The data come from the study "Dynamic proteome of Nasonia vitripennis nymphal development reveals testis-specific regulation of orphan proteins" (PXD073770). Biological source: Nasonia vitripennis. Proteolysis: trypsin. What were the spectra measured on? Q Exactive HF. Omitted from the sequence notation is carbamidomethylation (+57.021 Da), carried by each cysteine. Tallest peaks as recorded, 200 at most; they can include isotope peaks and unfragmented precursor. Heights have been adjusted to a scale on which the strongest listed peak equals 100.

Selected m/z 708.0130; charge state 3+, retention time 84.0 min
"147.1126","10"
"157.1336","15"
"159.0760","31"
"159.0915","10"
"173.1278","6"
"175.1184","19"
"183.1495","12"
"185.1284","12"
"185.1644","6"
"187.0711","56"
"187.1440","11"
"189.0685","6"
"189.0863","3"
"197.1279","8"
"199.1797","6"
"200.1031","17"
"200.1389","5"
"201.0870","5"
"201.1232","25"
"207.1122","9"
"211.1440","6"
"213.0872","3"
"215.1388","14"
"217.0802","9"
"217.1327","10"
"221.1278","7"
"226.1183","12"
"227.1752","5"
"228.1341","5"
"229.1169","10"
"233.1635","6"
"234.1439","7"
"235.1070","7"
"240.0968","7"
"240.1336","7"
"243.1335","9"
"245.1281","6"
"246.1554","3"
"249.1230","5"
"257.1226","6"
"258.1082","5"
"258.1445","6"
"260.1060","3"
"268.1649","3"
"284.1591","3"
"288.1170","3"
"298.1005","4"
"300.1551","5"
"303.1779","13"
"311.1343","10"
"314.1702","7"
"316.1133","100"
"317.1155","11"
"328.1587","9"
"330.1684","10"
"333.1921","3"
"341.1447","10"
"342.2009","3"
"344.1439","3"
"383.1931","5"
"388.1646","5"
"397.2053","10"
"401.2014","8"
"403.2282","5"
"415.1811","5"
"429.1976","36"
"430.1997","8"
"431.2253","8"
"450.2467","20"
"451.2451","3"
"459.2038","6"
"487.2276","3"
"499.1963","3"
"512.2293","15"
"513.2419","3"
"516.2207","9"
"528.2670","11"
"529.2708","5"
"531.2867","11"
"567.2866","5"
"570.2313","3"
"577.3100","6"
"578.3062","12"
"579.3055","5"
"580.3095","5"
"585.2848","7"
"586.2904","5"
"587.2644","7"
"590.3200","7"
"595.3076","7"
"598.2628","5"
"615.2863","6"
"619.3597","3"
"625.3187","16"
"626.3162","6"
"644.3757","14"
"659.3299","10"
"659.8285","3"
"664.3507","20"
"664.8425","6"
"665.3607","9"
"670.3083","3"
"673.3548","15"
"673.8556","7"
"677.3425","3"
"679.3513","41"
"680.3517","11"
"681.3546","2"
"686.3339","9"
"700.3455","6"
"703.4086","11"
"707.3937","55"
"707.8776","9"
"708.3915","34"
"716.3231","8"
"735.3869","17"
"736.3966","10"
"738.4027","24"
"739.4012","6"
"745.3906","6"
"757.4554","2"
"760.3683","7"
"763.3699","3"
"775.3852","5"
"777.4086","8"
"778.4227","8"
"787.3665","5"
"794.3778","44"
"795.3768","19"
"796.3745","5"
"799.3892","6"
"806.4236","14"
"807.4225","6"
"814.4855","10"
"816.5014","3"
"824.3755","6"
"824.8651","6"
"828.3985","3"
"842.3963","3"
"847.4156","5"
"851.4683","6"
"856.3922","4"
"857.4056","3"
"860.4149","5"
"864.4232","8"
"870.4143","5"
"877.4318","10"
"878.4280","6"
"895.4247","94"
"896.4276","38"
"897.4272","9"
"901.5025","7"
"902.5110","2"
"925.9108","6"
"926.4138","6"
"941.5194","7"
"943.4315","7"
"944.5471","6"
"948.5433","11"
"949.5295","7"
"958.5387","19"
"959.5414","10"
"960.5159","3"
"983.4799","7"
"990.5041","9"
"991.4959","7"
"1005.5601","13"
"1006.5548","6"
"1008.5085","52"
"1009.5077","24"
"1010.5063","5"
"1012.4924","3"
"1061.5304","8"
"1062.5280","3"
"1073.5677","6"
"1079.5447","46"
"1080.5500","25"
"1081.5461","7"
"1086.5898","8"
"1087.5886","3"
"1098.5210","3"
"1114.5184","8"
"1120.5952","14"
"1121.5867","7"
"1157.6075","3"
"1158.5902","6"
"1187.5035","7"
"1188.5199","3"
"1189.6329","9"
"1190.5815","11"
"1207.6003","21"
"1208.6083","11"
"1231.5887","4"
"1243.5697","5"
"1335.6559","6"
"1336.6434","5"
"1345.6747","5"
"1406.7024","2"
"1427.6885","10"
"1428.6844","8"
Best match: DAEIVGMAQQALTDTQFGAR - 0.99
Mods: none | Formula: C89H144N26O32S | Calculated monoisotopic mass: 2121.0161 Da | Precursor error: +0.5 ppm | Intensity explained: 50% | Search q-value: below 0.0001 | Observed mass: 2121.017 Da | Stretches of unproven order: D1-A2
Interpreted peaks: 175.1184 y1, 246.1554 y2, 303.1779 y3, 450.2467 y4, 578.3062 y5, 679.3513 y6, 794.3778 y7, 895.4247 y8, 1008.5085 y9, 1079.5447 y10, 1207.6003 y11, 1335.6559 y12, 1406.7024 y13, 847.4156 y16++, 187.0711 b2, 316.1133 b3, 429.1976 b4, 528.2670 b5, 585.2848 b6, 716.3231 b7, 787.3665 b8, 1114.5184 b11, 990.5041 y9-H2O, 1061.5304 y10-H2O, 1190.5815 y11-NH3, 659.3299 y12-H2O++, 760.3683 y14-H2O++, 298.1005 b3-H2O, 159.0760 a2, 288.1170 a3, 401.2014 a4, 157.1336 AL-CO internal, 185.1284 AL internal, 187.1440 LT-CO internal, 189.0685 GM internal, 189.0863 TD-CO internal, 197.1279 LT-H2O internal, 200.1031 AQ internal, 201.0870 AE internal, 215.1388 LT internal, 217.0802 TD internal, 243.1335 EI internal, 257.1226 QQ internal, 260.1060 GMA internal, 314.1702 AEI internal, 328.1587 AQQ internal, 342.2009 EIV internal, 388.1646 GMAQ internal, 459.2038 MAQQ internal, 317.1155 b3 isotope, 430.1997 b4 isotope, 529.2708 b5 isotope, 579.3055 y5 isotope, 586.2904 b6 isotope, 659.8285 y12-H2O++ isotope, 680.3517 y6 isotope, 681.3546 y6 2nd isotope, 795.3768 y7 isotope, 796.3745 y7 2nd isotope, 896.4276 y8 isotope, 897.4272 y8 2nd isotope, 1009.5077 y9 isotope, 1010.5063 y9 2nd isotope, 1062.5280 y10-H2O isotope, 1080.5500 y10 isotope, 1081.5461 y10 2nd isotope, 1208.6083 y11 isotope